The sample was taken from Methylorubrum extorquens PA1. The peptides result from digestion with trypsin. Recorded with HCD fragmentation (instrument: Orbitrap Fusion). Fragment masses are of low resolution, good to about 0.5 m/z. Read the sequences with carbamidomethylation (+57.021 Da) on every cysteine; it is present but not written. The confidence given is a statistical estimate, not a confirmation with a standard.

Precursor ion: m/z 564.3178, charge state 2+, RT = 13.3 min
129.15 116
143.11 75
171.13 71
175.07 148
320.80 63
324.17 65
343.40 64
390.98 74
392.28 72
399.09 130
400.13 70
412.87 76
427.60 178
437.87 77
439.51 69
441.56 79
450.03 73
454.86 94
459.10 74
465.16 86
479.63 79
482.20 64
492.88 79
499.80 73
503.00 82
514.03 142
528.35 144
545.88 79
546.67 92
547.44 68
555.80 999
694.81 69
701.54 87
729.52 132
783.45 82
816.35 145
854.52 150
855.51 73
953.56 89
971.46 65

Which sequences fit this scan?
RLEAAAGNAVR, 99%

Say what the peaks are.
129.15 -> a1, 175.07 -> y1, 399.09 -> b3, 555.80 -> prec-H2O++, 729.52 -> y8, 783.45 -> b8, 854.52 -> b9, 855.51 -> b9 isotope, 953.56 -> b10, 971.46 -> y10